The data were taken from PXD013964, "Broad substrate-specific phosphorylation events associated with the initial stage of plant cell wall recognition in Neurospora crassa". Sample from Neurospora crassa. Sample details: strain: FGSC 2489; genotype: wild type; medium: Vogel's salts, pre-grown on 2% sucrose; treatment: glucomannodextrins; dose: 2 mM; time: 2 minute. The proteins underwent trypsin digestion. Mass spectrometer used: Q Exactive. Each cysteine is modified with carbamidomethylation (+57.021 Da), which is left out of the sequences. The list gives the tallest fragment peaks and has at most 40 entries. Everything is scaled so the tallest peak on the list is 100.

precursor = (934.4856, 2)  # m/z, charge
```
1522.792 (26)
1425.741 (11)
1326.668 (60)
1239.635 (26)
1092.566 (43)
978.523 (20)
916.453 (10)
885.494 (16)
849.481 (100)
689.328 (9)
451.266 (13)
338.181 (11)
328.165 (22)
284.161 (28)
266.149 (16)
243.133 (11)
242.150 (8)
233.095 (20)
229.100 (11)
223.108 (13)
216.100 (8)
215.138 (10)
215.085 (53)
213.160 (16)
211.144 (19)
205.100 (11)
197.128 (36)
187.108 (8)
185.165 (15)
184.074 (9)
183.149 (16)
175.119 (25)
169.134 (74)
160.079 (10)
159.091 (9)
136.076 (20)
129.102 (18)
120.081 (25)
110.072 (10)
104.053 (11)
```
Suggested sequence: MTLPVSFNEPTSLLYR [confident, 99%]
PTMs: none | Chemical formula: C85H134N20O25S | Mass error: +0.9 ppm | Backbone bonds with an ion: 11 of 15 | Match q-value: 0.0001 | From protein: Oxysterol binding protein 1 (NCU00579, V5IQK7) | Position in protein: 857-872 | Species: Neurospora crassa | Order not shown by the fragments: M1-T2, P10-L13
Peak labels: 849.481 y7+, 169.134 int PV-CO, 1326.668 y11+, 215.085 b2-H2O+, 1092.566 y9+, 197.128 int PV, 284.161 int PVS, 1522.792 y13+, 1239.635 y10+, 175.119 y1+, 120.081 immonium F, 328.165 b3-H2O+, 978.523 y8+, 136.076 immonium Y, 233.095 b2+, 211.144 int LP, 266.149 int PVS-H2O, 183.149 int LP-CO, 451.266 y3+, 1425.741 y12+, 338.181 y2+, 205.100 a2+, 104.053 immonium M, 215.138 int TL, 187.108 int VS